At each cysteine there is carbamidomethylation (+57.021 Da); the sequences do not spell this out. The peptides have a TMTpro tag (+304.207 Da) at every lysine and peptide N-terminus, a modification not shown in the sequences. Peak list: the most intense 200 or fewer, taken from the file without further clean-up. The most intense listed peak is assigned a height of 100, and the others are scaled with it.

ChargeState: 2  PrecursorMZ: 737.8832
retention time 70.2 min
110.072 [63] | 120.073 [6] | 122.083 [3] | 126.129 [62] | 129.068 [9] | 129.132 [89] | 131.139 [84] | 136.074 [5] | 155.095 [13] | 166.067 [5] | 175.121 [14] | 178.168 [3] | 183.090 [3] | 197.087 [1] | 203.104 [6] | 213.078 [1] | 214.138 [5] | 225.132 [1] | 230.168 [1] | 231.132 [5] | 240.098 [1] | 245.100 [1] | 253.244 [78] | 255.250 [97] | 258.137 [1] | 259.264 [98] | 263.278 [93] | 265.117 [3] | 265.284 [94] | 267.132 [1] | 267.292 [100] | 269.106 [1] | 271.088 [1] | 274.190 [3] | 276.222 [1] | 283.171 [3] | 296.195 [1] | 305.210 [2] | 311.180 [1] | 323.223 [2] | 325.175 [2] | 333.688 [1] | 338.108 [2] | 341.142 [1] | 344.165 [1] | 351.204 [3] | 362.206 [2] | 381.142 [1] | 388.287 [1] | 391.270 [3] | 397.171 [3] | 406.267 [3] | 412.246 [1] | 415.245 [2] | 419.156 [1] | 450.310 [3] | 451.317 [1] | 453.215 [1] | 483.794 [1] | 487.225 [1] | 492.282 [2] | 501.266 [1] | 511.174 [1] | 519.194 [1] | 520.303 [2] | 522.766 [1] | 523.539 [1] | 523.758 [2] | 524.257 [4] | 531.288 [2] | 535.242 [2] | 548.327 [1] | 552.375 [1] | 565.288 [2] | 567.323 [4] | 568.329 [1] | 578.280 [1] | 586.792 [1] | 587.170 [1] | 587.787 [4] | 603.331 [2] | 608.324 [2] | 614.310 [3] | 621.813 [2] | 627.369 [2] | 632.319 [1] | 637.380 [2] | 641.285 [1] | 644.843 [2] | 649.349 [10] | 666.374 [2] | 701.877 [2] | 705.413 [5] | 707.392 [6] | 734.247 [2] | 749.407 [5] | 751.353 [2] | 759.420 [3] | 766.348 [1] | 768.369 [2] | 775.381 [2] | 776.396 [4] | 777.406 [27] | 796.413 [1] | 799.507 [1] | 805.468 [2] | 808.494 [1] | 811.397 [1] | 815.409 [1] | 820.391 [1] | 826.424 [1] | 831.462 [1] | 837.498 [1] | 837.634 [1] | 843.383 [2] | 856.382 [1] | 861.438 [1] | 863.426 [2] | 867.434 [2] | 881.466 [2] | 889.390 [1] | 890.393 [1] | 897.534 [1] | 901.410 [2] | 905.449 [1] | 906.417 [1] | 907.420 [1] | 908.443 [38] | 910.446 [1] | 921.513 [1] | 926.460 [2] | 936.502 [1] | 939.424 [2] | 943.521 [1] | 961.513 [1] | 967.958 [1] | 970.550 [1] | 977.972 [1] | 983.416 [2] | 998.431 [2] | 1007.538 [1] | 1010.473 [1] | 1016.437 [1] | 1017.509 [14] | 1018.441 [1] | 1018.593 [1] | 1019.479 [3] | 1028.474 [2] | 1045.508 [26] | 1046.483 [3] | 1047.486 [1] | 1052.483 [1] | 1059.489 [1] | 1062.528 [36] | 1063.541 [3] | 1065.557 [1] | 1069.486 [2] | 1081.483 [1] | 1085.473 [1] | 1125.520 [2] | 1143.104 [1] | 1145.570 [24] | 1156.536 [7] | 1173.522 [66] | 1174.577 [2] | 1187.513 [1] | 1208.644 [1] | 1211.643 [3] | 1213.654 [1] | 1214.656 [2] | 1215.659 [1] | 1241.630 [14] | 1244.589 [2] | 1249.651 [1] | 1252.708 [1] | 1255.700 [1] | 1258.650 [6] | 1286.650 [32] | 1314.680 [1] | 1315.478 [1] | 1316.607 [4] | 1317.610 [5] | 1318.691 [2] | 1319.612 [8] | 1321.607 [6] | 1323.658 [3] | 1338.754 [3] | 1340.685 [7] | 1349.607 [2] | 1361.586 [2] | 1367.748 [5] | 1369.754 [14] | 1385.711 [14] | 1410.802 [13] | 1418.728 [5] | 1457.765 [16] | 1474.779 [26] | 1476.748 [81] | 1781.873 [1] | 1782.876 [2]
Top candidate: TNEQMHQLVA
Certainty: 0.99
Could also be: nothing close
Mods: only the fixed ones; Calculated monoisotopic mass: 1473.7571 Da; Error: -3.5 ppm; Explained intensity: 29%; Measured neutral mass: 1473.752 Da; Specificity: one end was not made by the enzyme; Residues the ladder does not order: Q7-L8
Assigned peaks: 110.072 [imm H]; 126.129 [reporter ion]; 129.132 [reporter ion]; 131.139 [reporter ion]; 406.267 [b1]; 520.303 [b2]; 567.323 [y5]; 568.329 [y5 isotope]; 578.280 [b7-H2O^2]; 632.319 [b3-NH3]; 649.349 [b3]; 749.407 [a4]; 777.406 [b4]; 826.424 [y7]; 908.443 [b5]; 1017.509 [a6]; 1028.474 [b6-NH3]; 1045.508 [b6]; 1052.483 [y9-NH3]; 1156.536 [b7-NH3]; 1258.650 [a8]; 1286.650 [b8]; 1385.711 [b9]

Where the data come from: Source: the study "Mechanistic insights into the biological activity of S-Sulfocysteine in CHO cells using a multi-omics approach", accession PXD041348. Origin (species): Cricetulus griseus. Sample conditions: run type: fraction series; strain: CHO-K1 GS; material: cells; extract: tryptic peptides, high pH reversed-phase fraction; fraction: fraction 2. The proteins were cleaved with trypsin. The spectra were recorded on timsTOF Pro.